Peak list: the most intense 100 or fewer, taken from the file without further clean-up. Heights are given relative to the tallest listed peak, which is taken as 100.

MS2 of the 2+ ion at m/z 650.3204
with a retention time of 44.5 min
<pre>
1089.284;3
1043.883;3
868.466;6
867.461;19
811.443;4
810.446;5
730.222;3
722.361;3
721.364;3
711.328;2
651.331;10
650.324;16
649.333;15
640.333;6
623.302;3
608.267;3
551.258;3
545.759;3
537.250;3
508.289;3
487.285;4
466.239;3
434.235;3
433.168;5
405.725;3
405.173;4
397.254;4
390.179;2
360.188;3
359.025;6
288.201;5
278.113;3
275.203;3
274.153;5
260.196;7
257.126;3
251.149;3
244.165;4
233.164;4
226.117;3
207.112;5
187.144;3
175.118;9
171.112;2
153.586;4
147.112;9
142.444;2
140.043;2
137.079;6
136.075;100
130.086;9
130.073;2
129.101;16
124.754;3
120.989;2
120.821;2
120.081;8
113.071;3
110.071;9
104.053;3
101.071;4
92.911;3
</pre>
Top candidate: [Gln->pyro-Glu]-QSAYGGLDQHLK
Certainty: confident
Elemental formula: C57H86N16O19; Calculated mass: 1298.6255 Da; Error: +0.6 ppm; Matched intensity: 58%; Cleavages seen: 6 of 11; Taxon: Nitrospira moscoviensis
Ions assigned:
147.112,y1
260.196,y2
397.254,y3
640.333,y5
810.446,y7
405.725,y7^2
867.461,y8
434.235,y8^2
433.168,b4
129.101,y1-18
130.086,y1-17
508.289,y4-17
405.173,a4
171.112,int GL
251.149,int HL
278.113,int YGG
101.071,immonium Q
110.071,immonium H
136.075,immonium Y
137.079,immonium Y iso1
811.443,y7 iso1
868.466,y8 iso1

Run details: The sample was sourced from Nitrospira moscoviensis. Sample details: run type: fraction series; strain: M-1; genome: NZ_CP011801.1; material: cells; medium: NOB mineral salts medium with nitrite; setting: membrane bioreactor, steady state; extract: soluble protein fraction, high pH reversed-phase fractionated; fraction: high pH fraction 3. Peptides were generated by digestion with trypsin. The instrument in this experiment was Q Exactive.